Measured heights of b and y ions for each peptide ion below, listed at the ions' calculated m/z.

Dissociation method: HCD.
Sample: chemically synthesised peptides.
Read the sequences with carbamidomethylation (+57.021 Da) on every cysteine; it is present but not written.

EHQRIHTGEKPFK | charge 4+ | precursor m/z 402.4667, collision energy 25
(147.113,36) = y1
(196.121,62) = y3++
(260.168,4) = y4++
(267.109,17) = b2
(294.181,27) = y2
(324.689,4) = y5++
(353.200,7) = y6++
(391.234,100) = y3
(401.209,13) = b6++
(403.724,38) = y7++
(404.900,18) = y10+++
(438.562,11) = b11+++
(447.586,63) = y11+++
(472.253,28) = y8++
(480.244,12) = b8++
(487.585,47) = b12+++
(493.272,34) = y12+++
(519.329,8) = y4
(544.765,31) = b9++
(551.268,5) = b4
(608.813,12) = b10++
(705.393,7) = y6
(806.441,7) = y7

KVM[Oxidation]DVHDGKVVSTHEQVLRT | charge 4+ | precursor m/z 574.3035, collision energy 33
(120.066,64) = y1
(228.171,9) = b2
(276.167,18) = y2
(363.684,27) = b6++
(389.251,18) = y3
(421.197,45) = b7++
(441.743,64) = y7++
(449.708,9) = b8++
(485.276,36) = y13+++
(488.319,36) = y4
(490.233,45) = b4
(492.267,27) = y8++
(513.755,45) = b9++
(517.265,27) = b14+++
(523.618,27) = y14+++
(535.783,36) = y9++
(560.279,45) = b15+++
(563.290,27) = b10++
(569.304,45) = y15+++
(585.317,73) = y10++
(589.301,27) = b5
(602.327,82) = y16+++
(616.378,73) = y5
(634.852,64) = y11++
(656.340,9) = b12++
(689.681,45) = y18+++
(698.899,18) = y12++
(706.864,9) = b13++
(722.704,45) = y19+++
(726.360,18) = b6
(727.410,45) = y13++
(745.420,100) = y6
(784.923,45) = y14++
(841.387,18) = b7
(853.453,18) = y15++
(882.479,18) = y7
(1070.559,18) = y9

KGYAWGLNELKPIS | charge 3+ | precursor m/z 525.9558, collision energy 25
(106.050,57) = y1
(186.124,1) = b2
(219.134,4) = y2
(279.186,2) = y5++
(303.655,4) = b5++
(316.187,30) = y3
(332.166,4) = b6++
(343.708,1) = y6++
(349.187,3) = b3
(388.708,6) = b7++
(400.729,27) = y7++
(420.224,14) = b4
(444.282,36) = y4
(445.730,8) = b8++
(457.271,5) = y8++
(510.251,22) = b9++
(557.366,52) = y5
(566.793,2) = b10++
(578.822,2) = y10++
(606.303,22) = b5
(630.840,4) = b11++
(663.325,100) = b6
(679.367,24) = b12++
(686.408,27) = y6
(724.383,1) = y13++
(735.909,64) = b13++
(776.409,59) = b7
(800.451,43) = y7
(890.452,16) = b8
(913.535,1) = y8
(970.557,2) = y9
(1019.495,10) = b9
(1132.579,11) = b10
(1260.674,1) = b11

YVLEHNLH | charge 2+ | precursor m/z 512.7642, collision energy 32
(156.077,48) = y1
(260.635,13) = y4++
(263.139,58) = b2
(269.161,8) = y2
(325.156,6) = y5++
(376.223,7) = b3
(381.698,43) = y6++
(383.204,27) = y3
(431.233,22) = y7++
(505.266,2) = b4
(520.263,47) = y4
(642.325,4) = b5
(649.305,33) = y5
(756.367,10) = b6
(762.389,100) = y6
(861.458,14) = y7
(869.452,6) = b7

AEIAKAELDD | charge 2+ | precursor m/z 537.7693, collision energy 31
(134.045,28) = y1
(201.087,100) = b2
(249.072,43) = y2
(314.171,20) = b3
(362.156,5) = y3
(385.208,9) = b4
(437.729,7) = y8++
(502.251,2) = y9++
(513.303,21) = b5
(584.340,6) = b6
(690.330,23) = y6
(713.383,25) = b7
(761.368,60) = y7
(826.467,10) = b8
(874.452,70) = y8
(941.494,9) = b9

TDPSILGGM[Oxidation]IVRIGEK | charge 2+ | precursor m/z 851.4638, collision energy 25
(514.251,6) = b5
(627.335,6) = b6
(743.427,100) = y14++
(1018.571,3) = y9
(1075.593,12) = y10
(1188.677,12) = y11

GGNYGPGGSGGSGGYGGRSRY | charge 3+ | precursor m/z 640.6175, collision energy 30
(115.050,1) = b2
(229.093,5) = b3
(392.156,3) = b4
(449.178,6) = b5
(558.763,3) = y11++
(587.273,11) = y12++
(630.789,8) = y13++
(659.300,11) = y14++
(687.811,9) = y15++
(736.337,100) = y16++
(764.848,45) = y17++
(846.380,4) = y18++
(903.401,1) = y19++

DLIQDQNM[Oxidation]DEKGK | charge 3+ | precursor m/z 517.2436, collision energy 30
(147.113,6) = y1
(204.134,23) = y2
(229.118,73) = b2
(332.229,11) = y3
(342.202,7) = b3
(461.272,10) = y4
(483.221,9) = y8++
(540.735,37) = y9++
(576.299,8) = y5
(604.764,62) = y10++
(661.306,100) = y11++
(723.334,8) = y6
(837.377,11) = y7
(965.436,6) = y8
(1080.463,24) = y9

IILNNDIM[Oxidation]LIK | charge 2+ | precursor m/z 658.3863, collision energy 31
(147.113,32) = y1
(227.175,100) = b2
(260.197,8) = y2
(340.259,7) = b3
(373.281,9) = y3
(488.760,4) = y8++
(520.316,14) = y4
(545.302,12) = y9++
(601.844,4) = y10++
(633.400,14) = y5
(683.372,3) = b6
(748.427,15) = y6
(862.470,33) = y7
(943.492,7) = b8
(976.513,62) = y8
(1056.576,4) = b9
(1089.597,99) = y9
(1202.681,6) = y10

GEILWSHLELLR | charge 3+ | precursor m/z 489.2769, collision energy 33
(175.119,21) = y1
(187.071,66) = b2
(288.203,7) = y2
(300.155,29) = b3
(390.740,87) = y6++
(401.287,16) = y3
(413.239,4) = b4
(434.256,71) = y7++
(527.296,100) = y8++
(530.330,42) = y4
(583.838,73) = y9++
(640.380,23) = y10++
(643.414,66) = y5
(780.473,40) = y6
(867.505,95) = y7
(1053.584,30) = y8
(1166.668,2) = y9

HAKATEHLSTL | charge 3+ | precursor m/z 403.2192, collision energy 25
(132.102,72) = y1
(204.621,2) = b4++
(209.103,19) = b2
(233.150,36) = y2
(350.187,10) = y6++
(388.196,56) = b7++
(436.230,4) = y8++
(444.738,98) = b8++
(488.254,100) = b9++
(538.778,79) = b10++
(638.326,4) = b6
(775.385,5) = b7

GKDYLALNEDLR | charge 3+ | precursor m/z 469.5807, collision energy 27
(175.119,7) = y1
(186.124,3) = b2
(288.203,39) = y2
(301.151,6) = b3
(323.661,6) = y5++
(324.671,3) = b6++
(380.203,6) = y6++
(403.230,19) = y3
(464.214,11) = b4
(502.756,2) = b9++
(532.273,30) = y4
(577.298,18) = b5
(646.315,100) = y5
(648.335,73) = b6
(759.400,18) = y6
(761.419,11) = b7
(830.437,6) = y7
(875.462,2) = b8

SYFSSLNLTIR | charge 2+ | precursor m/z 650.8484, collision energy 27
(175.119,7) = y1
(251.103,66) = b2
(288.203,5) = y2
(389.251,15) = y3
(398.171,18) = b3
(408.751,1) = y7++
(485.203,5) = b4
(502.335,10) = y4
(525.801,23) = y9++
(607.332,1) = y10++
(616.378,33) = y5
(729.462,27) = y6
(816.494,51) = y7
(903.526,100) = y8
(912.446,2) = b8
(1050.594,85) = y9

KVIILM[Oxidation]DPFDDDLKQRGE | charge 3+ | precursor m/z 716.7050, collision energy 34
(148.060,10) = y1
(205.082,3) = y2
(228.171,15) = b2
(309.172,6) = y5++
(341.255,28) = b3
(361.183,12) = y3
(365.714,15) = y6++
(423.227,6) = y7++
(454.339,17) = b4
(480.741,10) = y8++
(489.242,49) = y4
(538.254,7) = y9++
(567.423,10) = b5
(611.789,8) = y10++
(617.337,37) = y5
(660.315,100) = y11++
(714.458,3) = b6
(717.828,15) = y12++
(730.421,29) = y6
(791.346,11) = y13++
(829.485,14) = b7
(845.448,22) = y7
(847.888,15) = y14++
(904.430,7) = y15++
(960.474,26) = y8
(960.972,6) = y16++
(1010.506,1) = y17++
(1075.501,26) = y9
(1222.570,11) = y10
(1319.623,35) = y11
(1434.650,6) = y12